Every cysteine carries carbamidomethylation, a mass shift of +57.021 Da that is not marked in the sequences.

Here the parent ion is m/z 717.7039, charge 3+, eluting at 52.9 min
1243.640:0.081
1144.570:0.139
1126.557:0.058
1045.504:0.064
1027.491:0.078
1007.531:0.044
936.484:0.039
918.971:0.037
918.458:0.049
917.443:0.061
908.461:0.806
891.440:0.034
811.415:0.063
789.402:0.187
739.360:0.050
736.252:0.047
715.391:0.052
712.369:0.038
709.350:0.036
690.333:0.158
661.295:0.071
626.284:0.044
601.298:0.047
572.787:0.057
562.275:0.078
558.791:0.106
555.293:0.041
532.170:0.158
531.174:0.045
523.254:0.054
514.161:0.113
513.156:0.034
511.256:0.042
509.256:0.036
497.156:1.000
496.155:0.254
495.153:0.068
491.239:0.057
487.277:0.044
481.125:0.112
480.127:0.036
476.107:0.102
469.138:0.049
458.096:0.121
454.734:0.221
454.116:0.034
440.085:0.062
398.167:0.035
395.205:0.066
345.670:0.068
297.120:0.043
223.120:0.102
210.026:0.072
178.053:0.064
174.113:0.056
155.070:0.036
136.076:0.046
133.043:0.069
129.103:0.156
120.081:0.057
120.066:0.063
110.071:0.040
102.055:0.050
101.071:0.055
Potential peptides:
1) EGQTLDLKCVVPGQAHAQVT (confidence 0.90)
Modifications: only the fixed ones; Error: +5.0 ppm; Backbone bonds with an ion: 6 of 19; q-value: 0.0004; Neutral mass: 2150.090 Da; Stretches of unproven order: E1-C9, G13-A15, H16-V19
Fragment annotation:
120.066 → y1
555.293 → y5
811.415 → y8
908.461 → y9
454.734 → y9 2+
1007.531 → y10
1045.504 → b9
523.254 → b9 2+
1144.570 → b10
572.787 → b10 2+
1243.640 → b11
891.440 → y9-NH3
297.120 → b3-H2O
398.167 → b4-H2O
511.256 → b5-H2O
626.284 → b6-H2O
739.360 → b7-H2O
1027.491 → b9-H2O
1126.557 → b10-H2O
102.055 → a1
491.239 → internal-PGQAH
562.275 → internal-PGQAHA
101.071 → Imm-Q
110.071 → Imm-H
133.043 → Imm-C(cam)

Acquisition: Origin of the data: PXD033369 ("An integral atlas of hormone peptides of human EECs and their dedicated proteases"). Organism(s): Homo sapiens. The sample: genotype: wild type. No protease was added before measurement. Acquisition instrument: Orbitrap Exploris 480.